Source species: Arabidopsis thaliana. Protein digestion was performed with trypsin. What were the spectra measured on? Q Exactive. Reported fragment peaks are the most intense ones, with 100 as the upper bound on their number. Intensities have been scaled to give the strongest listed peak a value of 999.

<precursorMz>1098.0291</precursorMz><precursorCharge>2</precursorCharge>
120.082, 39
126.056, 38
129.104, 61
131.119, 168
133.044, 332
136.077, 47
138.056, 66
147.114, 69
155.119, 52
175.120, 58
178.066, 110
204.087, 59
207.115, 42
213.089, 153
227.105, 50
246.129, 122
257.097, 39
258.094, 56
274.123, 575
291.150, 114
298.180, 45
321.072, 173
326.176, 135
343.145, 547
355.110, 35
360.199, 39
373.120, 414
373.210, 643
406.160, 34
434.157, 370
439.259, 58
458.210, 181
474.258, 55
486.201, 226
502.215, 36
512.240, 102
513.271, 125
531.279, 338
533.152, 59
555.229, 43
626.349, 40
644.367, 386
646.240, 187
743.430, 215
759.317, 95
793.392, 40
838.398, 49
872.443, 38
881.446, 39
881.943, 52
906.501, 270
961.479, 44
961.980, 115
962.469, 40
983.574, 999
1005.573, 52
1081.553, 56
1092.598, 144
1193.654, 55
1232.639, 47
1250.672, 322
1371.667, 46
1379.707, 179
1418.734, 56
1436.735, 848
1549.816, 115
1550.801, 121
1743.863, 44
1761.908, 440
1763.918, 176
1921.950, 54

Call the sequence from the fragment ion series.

For the precursor at m/z 1098.0291 in charge state 2+, the neutral mass is 2194.044 Da.

The y series goes from the C-terminus, and its starting value is water plus a proton (19.018):
y1 147.114: +128.096 = K
y3 373.210: +226.096 = a gap, perhaps E + P
y4 474.258: +101.048 = T
y5 531.279: +57.021 = G
y6 644.367: +113.088 = L/I
y7 743.430: +99.063 = V
y8 906.501: +163.071 = Y
y9 1005.573: +99.072 = V
y10 1092.598: +87.025 = S
y11 1193.654: +101.056 = T
y12 1250.672: +57.018 = G
y13 1379.707: +129.035 = E
y14 1436.735: +57.028 = G
y15 1549.816: +113.081 = L/I
y17 1761.908: +212.092 = a gap, perhaps D + P
y18 1921.950: +160.042 = C(+57.02)
The whole peptide (MH+) lies 273.10 above the last y ion, matching a gap, perhaps C(+57.02) + L/I, or S + W

b series read N-terminus first; origin at a proton (1.007):
b2 274.123: +273.116 = a gap, perhaps C(+57.02) + L/I, or S + W
b3 434.157: +160.034 = C(+57.02)
b5 646.240: +212.083 = a gap, perhaps D + P
b6 759.317: +113.077 = L/I

The steps fix [273.116 Da]C[Carbamidomethyl][212.083 Da]LGEGTSVYVLGT[226.096 Da]K, where a mass stands for residues that they leave open. L is written for L/I.

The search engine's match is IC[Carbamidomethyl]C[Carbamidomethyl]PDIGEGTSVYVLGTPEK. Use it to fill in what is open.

273.116 = IC[Carbamidomethyl] (calculated 273.115)
212.083 = PD (calculated 212.080)
226.096 = PE (calculated 226.095)
Total: 2194.029 Da calculated, 2194.044 Da from the precursor.

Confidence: near certain
Peak annotations: 147.114 is y1+ | 373.210 is y3+ | 474.258 is y4+ | 531.279 is y5+ | 644.367 is y6+ | 743.430 is y7+ | 906.501 is y8+ | 1005.573 is y9+ | 1092.598 is y10+ | 1193.654 is y11+ | 1250.672 is y12+ | 1379.707 is y13+ | 1436.735 is y14+ | 1549.816 is y15+ | 1761.908 is y17+ | 881.446 is y17++ | 1921.950 is y18+ | 961.479 is y18++ | 274.123 is b2+ | 434.157 is b3+ | 646.240 is b5+ | 759.317 is b6+ | 129.104 is y1-H2O+ | 513.271 is y5-H2O+ | 626.349 is y6-H2O+ | 1232.639 is y12-H2O+ | 1418.734 is y14-H2O+ | 1743.863 is y17-H2O+ | 872.443 is y17-H2O++ | 246.129 is a2+ | 406.160 is a3+ | 213.089 is int(PD) | 227.105 is int(PE) | 258.094 is int(C[Carbamidomethyl]P) | 321.072 is int(C[Carbamidomethyl]C[Carbamidomethyl]) | 326.176 is int(PDI) | 373.120 is int(C[Carbamidomethyl]PD) | 486.201 is int(C[Carbamidomethyl]PDI) | 512.240 is int(PDIGE) | 533.152 is int(C[Carbamidomethyl]C[Carbamidomethyl]PD) | 133.044 is imm. C(cam) | 136.077 is imm. Y | 881.943 is y17++ 13C